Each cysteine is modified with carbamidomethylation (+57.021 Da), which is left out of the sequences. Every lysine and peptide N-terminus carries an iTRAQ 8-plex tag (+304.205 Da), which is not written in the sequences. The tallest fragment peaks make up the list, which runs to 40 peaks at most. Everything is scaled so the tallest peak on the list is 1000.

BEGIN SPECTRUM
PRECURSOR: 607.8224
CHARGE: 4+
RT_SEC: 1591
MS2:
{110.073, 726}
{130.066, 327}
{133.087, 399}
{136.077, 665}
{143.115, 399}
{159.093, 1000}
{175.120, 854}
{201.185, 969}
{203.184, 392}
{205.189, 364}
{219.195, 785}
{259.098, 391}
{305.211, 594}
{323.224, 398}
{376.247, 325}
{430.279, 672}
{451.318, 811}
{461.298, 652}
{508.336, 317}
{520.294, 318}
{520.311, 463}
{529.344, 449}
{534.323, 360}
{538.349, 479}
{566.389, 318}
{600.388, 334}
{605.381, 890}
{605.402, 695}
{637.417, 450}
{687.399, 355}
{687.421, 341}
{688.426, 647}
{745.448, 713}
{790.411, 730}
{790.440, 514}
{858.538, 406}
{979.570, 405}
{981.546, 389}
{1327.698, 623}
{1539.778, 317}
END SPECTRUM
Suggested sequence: SQMKEDPDMASAVAAIR (99%)
PTMs: only the fixed ones; Formula: C88[13C]14H174N28[15N]2O33S2; Precursor error: -4.4 ppm; Intensity explained: 19%; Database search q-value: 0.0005; Order not fixed by the main ion series: S1-Q2, M3-D6, P7-D8, M9-A10, A14-I16
Interpreted peaks:
- y1, 175.12
- y4, 430.28
- y5, 529.34
- y6, 600.39
- y7, 687.42
- b2, 520.31
- b6, 1327.70
- b8, 1539.78

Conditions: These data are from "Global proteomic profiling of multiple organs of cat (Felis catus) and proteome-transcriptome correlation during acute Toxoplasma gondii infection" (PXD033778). Species sampled: Felis catus. Sample conditions: time: 7 days post-infection. Protease for the digest: trypsin. Source instrument: TripleTOF 5600.